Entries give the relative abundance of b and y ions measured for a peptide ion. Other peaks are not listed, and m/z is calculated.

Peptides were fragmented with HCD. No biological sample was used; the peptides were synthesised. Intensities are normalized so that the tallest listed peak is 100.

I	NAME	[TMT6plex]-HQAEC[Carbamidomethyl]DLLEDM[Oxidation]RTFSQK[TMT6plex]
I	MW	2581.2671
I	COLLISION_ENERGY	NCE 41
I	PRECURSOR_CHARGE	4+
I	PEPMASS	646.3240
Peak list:
m/z 184.1182, intensità 6.3 <b1++>
m/z 248.1475, intensità 100.0 <b2++>
m/z 283.6660, intensità 57.0 <b3++>
m/z 348.1873, intensità 54.4 <b4++>
m/z 367.2291, intensità 98.7 <b1>
m/z 376.2757, intensità 32.9 <y1>
m/z 428.2027, intensità 16.5 <b5++>
m/z 485.7161, intensità 79.7 <b6++>
m/z 495.2877, intensità 63.3 <b2>
m/z 498.2954, intensità 11.4 <y6++>
m/z 504.3343, intensità 15.2 <y2>
m/z 566.3248, intensità 44.3 <b3>
m/z 571.8131, intensità 24.0 <y7++>
m/z 591.3663, intensità 29.1 <y3>
m/z 629.3266, intensità 5.1 <y8++>
m/z 693.8479, intensità 17.7 <y9++>
m/z 695.3674, intensità 43.0 <b4>
m/z 738.4348, intensità 15.2 <y4>
m/z 750.3899, intensità 11.4 <y10++>
m/z 806.9319, intensità 2.5 <y11++>
m/z 839.4824, intensità 17.7 <y5>
m/z 855.3981, intensità 2.5 <b5>
m/z 970.4250, intensità 36.7 <b6>
m/z 1083.5090, intensità 2.5 <b7>

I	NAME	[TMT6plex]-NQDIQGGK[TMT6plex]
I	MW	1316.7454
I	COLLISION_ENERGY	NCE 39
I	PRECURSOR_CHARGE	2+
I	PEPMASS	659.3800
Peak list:
m/z 344.2131, intensità 25.0 <b1>
m/z 376.2757, intensità 24.0 <y1>
m/z 433.2972, intensità 15.0 <y2>
m/z 472.2717, intensità 14.0 <b2>
m/z 490.3187, intensità 48.0 <y3>
m/z 587.2986, intensità 100.0 <b3>
m/z 618.3773, intensità 32.0 <y4>
m/z 700.3827, intensità 21.0 <b4>
m/z 731.4613, intensità 52.0 <y5>
m/z 828.4413, intensità 25.0 <b5>
m/z 846.4882, intensità 25.0 <y6>
m/z 974.5468, intensità 9.0 <y7>

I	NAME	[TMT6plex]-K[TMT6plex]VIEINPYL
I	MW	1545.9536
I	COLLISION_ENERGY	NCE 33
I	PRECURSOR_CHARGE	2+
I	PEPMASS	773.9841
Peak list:
m/z 295.1652, intensità 9.0 <y2>
m/z 392.2180, intensità 29.0 <y3>
m/z 464.8152, intensità 27.0 <b4++>
m/z 506.2609, intensità 4.0 <y4>
m/z 521.3572, intensità 17.0 <b5++>
m/z 578.3787, intensità 100.0 <b6++>
m/z 587.4281, intensità 3.0 <b1>
m/z 626.9051, intensità 24.0 <b7++>
m/z 686.4965, intensità 3.0 <b2>
m/z 708.4368, intensità 14.0 <b8++>
m/z 799.5806, intensità 3.0 <b3>
m/z 928.6232, intensità 9.0 <b4>
m/z 1041.7073, intensità 7.0 <b5>
m/z 1155.7501, intensità 23.0 <b6>

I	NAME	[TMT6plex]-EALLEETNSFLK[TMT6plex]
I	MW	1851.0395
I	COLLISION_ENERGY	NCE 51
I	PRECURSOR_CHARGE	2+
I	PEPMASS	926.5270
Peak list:
m/z 359.2128, intensità 100.0 <b1>
m/z 376.2757, intensità 15.0 <y1>
m/z 430.2499, intensità 82.0 <b2>
m/z 489.3598, intensità 5.0 <y2>
m/z 543.3340, intensità 41.0 <b3>
m/z 636.4282, intensità 1.0 <y3>
m/z 656.4180, intensità 12.0 <b4>
m/z 785.4606, intensità 7.0 <b5>
m/z 914.5032, intensità 3.0 <b6>

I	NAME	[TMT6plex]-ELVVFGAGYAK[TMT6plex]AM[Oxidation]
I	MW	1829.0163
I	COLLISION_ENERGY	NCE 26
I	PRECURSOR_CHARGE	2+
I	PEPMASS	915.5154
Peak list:
m/z 166.0532, intensità 1.0 <y1>
m/z 237.0903, intensità 2.0 <y2>
m/z 359.2128, intensità 37.0 <b1>
m/z 472.2969, intensità 50.0 <b2>
m/z 571.3653, intensità 100.0 <b3>
m/z 594.3483, intensità 18.0 <y3>
m/z 665.3854, intensità 17.0 <y4>
m/z 670.4337, intensità 98.0 <b4>
m/z 736.4127, intensità 2.0 <y12++>
m/z 797.4739, intensità 77.0 <b11++>
m/z 817.5021, intensità 59.0 <b5>
m/z 828.4487, intensità 7.0 <y5>
m/z 832.9924, intensità 94.0 <b12++>
m/z 874.5236, intensità 26.0 <b6>
m/z 885.4702, intensità 34.0 <y6>
m/z 945.5607, intensità 26.0 <b7>
m/z 956.5073, intensità 12.0 <y7>
m/z 1002.5822, intensità 8.0 <b8>
m/z 1013.5287, intensità 38.0 <y8>
m/z 1160.5972, intensità 35.0 <y9>
m/z 1165.6455, intensità 6.0 <b9>
m/z 1236.6826, intensità 4.0 <b10>
m/z 1259.6655, intensità 24.0 <y10>
m/z 1358.7340, intensità 6.0 <y11>
m/z 1471.8180, intensità 3.0 <y12>

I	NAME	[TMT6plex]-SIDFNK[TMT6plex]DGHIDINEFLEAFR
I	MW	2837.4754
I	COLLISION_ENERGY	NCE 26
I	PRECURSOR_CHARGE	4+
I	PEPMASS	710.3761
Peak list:
m/z 175.1190, intensità 4.6 <y1>
m/z 322.1874, intensità 3.1 <y2>
m/z 393.2245, intensità 12.3 <y3>
m/z 491.6014, intensità 61.5 <b9+++>
m/z 522.2671, intensità 16.9 <y4>
m/z 529.2961, intensità 36.9 <b10+++>
m/z 545.3132, intensità 12.3 <b3>
m/z 567.6384, intensità 100.0 <b11+++>
m/z 569.7982, intensità 3.1 <y9++>
m/z 582.3448, intensità 1.5 <b6++>
m/z 605.3331, intensità 49.2 <b12+++>
m/z 635.3511, intensità 24.6 <y5>
m/z 639.8583, intensità 50.8 <b7++>
m/z 643.3475, intensità 43.1 <b13+++>
m/z 668.3691, intensità 13.8 <b8++>
m/z 683.8537, intensità 4.6 <y11++>
m/z 686.3616, intensità 84.6 <b14+++>
m/z 692.3817, intensità 1.5 <b4>
m/z 735.3845, intensità 33.8 <b15+++>
m/z 736.8986, intensità 35.4 <b9++>
m/z 752.3832, intensità 1.5 <y12++>
m/z 765.3971, intensità 13.8 <y17+++>
m/z 773.0792, intensità 13.8 <b16+++>
m/z 780.8939, intensità 21.5 <y13++>
m/z 782.4196, intensità 27.7 <y6>
m/z 793.4406, intensità 4.6 <b10++>
m/z 816.0933, intensità 7.7 <b17+++>
m/z 839.7724, intensità 1.5 <b18+++>
m/z 850.9540, intensità 7.7 <b11++>
m/z 907.4961, intensità 6.2 <b12++>
m/z 911.4622, intensità 10.8 <y7>
m/z 964.5175, intensità 1.5 <b13++>
m/z 1025.5051, intensità 20.0 <y8>
m/z 1138.5891, intensità 9.2 <y9>
m/z 1253.6161, intensità 13.8 <y10>
m/z 1366.7002, intensità 1.5 <y11>

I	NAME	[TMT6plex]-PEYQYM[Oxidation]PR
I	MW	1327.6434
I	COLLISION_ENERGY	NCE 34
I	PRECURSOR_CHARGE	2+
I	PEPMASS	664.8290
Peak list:
m/z 175.1190, intensità 30.3 <y1>
m/z 272.1717, intensità 55.4 <y2>
m/z 419.2071, intensità 8.9 <y3>
m/z 456.2656, intensità 100.0 <b2>
m/z 582.2704, intensità 8.9 <y4>
m/z 619.3289, intensità 57.1 <b3>
m/z 710.3290, intensità 8.9 <y5>
m/z 747.3875, intensità 89.3 <b4>
m/z 873.3923, intensità 32.2 <y6>
m/z 910.4508, intensità 73.2 <b5>
m/z 1002.4349, intensità 8.9 <y7>
m/z 1057.4862, intensità 44.7 <b6>

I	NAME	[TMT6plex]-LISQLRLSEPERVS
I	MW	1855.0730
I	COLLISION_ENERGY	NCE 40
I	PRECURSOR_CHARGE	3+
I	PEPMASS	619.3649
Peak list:
m/z 106.0499, intensità 4.0 <y1>
m/z 205.1183, intensità 7.0 <y2>
m/z 294.1610, intensità 5.0 <y5++>
m/z 343.2543, intensità 38.0 <b1>
m/z 361.2194, intensità 31.0 <y3>
m/z 456.3383, intensità 39.0 <b2>
m/z 470.8107, intensità 24.0 <b6++>
m/z 490.2620, intensità 3.0 <y4>
m/z 527.3527, intensità 3.0 <b7++>
m/z 536.7909, intensità 3.0 <y9++>
m/z 543.3704, intensità 26.0 <b3>
m/z 570.8687, intensità 13.0 <b8++>
m/z 587.3148, intensità 83.0 <y5>
m/z 593.3329, intensità 3.0 <y10++>
m/z 635.3900, intensità 100.0 <b9++>
m/z 657.3622, intensità 2.0 <y11++>
m/z 671.4290, intensità 46.0 <b4>
m/z 683.9164, intensità 6.0 <b10++>
m/z 700.8782, intensità 12.0 <y12++>
m/z 716.3574, intensità 12.0 <y6>
m/z 748.4377, intensità 51.0 <b11++>
m/z 784.5130, intensità 14.0 <b5>
m/z 803.3893, intensità 35.0 <y7>
m/z 916.4734, intensità 26.0 <y8>

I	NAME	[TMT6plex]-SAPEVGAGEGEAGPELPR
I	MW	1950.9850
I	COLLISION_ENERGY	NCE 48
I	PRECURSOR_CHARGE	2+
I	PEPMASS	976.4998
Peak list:
m/z 175.1190, intensità 28.0 <y1>
m/z 272.1717, intensità 30.0 <y2>
m/z 317.2022, intensità 100.0 <b1>
m/z 385.2558, intensità 20.0 <y3>
m/z 388.2393, intensità 44.0 <b2>
m/z 485.2921, intensità 3.0 <b3>
m/z 611.3511, intensità 5.0 <y5>
m/z 614.3347, intensità 27.0 <b4>
m/z 668.3726, intensità 5.0 <y6>
m/z 713.4031, intensità 6.0 <b5>
m/z 739.4097, intensità 10.0 <y7>
m/z 770.4246, intensità 7.0 <b6>
m/z 841.4617, intensità 4.0 <b7>
m/z 898.4832, intensità 2.0 <b8>
m/z 925.4738, intensità 6.0 <y9>
m/z 1027.5258, intensità 1.0 <b9>
m/z 1111.5378, intensità 1.0 <y11>
m/z 1213.5898, intensità 1.0 <b11>
m/z 1239.5964, intensità 3.0 <y13>
m/z 1338.6648, intensità 1.0 <y14>
m/z 1564.7601, intensità 1.0 <y16>

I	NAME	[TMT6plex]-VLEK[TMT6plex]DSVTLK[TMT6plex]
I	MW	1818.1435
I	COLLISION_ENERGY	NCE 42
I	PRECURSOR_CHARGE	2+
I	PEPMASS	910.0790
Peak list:
m/z 329.2386, intensità 38.0 <b1>
m/z 376.2757, intensità 100.0 <y1>
m/z 442.3227, intensità 21.0 <b2>
m/z 489.3598, intensità 40.0 <y2>
m/z 522.3287, intensità 9.0 <b5++>
m/z 565.8447, intensità 5.0 <b6++>
m/z 571.3653, intensità 18.0 <b3>
m/z 590.4075, intensità 17.0 <y3>
m/z 615.3789, intensità 3.0 <b7++>
m/z 624.9000, intensità 2.0 <y7++>
m/z 665.9028, intensità 5.0 <b8++>
m/z 689.4759, intensità 4.0 <y4>
m/z 745.9633, intensità 3.0 <y9++>
m/z 776.5079, intensità 16.0 <y5>
m/z 891.5349, intensità 5.0 <y6>
m/z 928.6232, intensità 5.0 <b4>
m/z 1043.6501, intensità 24.0 <b5>
m/z 1130.6821, intensità 9.0 <b6>
m/z 1229.7506, intensità 6.0 <b7>
m/z 1248.7927, intensità 2.0 <y7>
m/z 1330.7982, intensità 10.0 <b8>
m/z 1443.8823, intensità 4.0 <b9>
m/z 1490.9194, intensità 3.0 <y9>

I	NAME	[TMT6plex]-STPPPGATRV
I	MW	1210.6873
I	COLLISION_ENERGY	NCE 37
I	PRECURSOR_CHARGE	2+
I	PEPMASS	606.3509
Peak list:
m/z 274.1874, intensità 3.0 <y2>
m/z 300.6768, intensità 4.0 <y6++>
m/z 317.2022, intensità 43.0 <b1>
m/z 349.2032, intensità 9.0 <y7++>
m/z 375.2350, intensità 2.0 <y3>
m/z 397.7296, intensità 11.0 <y8++>
m/z 418.2499, intensità 87.0 <b2>
m/z 446.2722, intensità 1.0 <y4>
m/z 515.3027, intensità 4.0 <b3>
m/z 547.8114, intensità 36.0 <b9++>
m/z 600.3464, intensità 13.0 <y6>
m/z 612.3555, intensità 3.0 <b4>
m/z 697.3992, intensità 21.0 <y7>
m/z 766.4297, intensità 14.0 <b6>
m/z 794.4519, intensità 100.0 <y8>
m/z 837.4668, intensità 17.0 <b7>
m/z 895.4996, intensità 19.0 <y9>
m/z 938.5145, intensità 8.0 <b8>

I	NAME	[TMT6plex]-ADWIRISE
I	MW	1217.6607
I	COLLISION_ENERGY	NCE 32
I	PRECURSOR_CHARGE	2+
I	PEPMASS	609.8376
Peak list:
m/z 148.0604, intensità 5.0 <y1>
m/z 235.0925, intensità 19.0 <y2>
m/z 301.2073, intensità 9.0 <b1>
m/z 348.1765, intensità 3.0 <y3>
m/z 416.2343, intensità 76.0 <b2>
m/z 436.2530, intensità 52.0 <b5++>
m/z 492.7950, intensità 11.0 <b6++>
m/z 504.2776, intensità 6.0 <y4>
m/z 536.3110, intensità 31.0 <b7++>
m/z 602.3136, intensità 55.0 <b3>
m/z 617.3617, intensità 10.0 <y5>
m/z 715.3976, intensità 22.0 <b4>
m/z 803.4410, intensità 100.0 <y6>
m/z 918.4680, intensità 22.0 <y7>

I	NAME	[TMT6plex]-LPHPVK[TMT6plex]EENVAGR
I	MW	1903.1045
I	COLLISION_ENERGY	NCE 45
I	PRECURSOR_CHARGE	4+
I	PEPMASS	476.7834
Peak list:
m/z 175.1190, intensità 13.0 <y1>
m/z 232.1404, intensità 4.0 <y2>
m/z 289.1866, intensità 4.0 <b3++>
m/z 303.1775, intensità 9.0 <y3>
m/z 343.2543, intensità 100.0 <b1>
m/z 402.2459, intensità 6.0 <y4>
m/z 440.3070, intensità 18.0 <b2>
m/z 516.2889, intensità 11.0 <y5>
m/z 566.3196, intensità 8.0 <y8++>
m/z 577.3660, intensità 15.0 <b3>
m/z 615.8538, intensità 5.0 <y9++>
m/z 645.3315, intensità 8.0 <y6>
m/z 664.3802, intensità 6.0 <y10++>
m/z 774.3741, intensità 6.0 <y7>
m/z 801.4744, intensità 2.0 <b10++>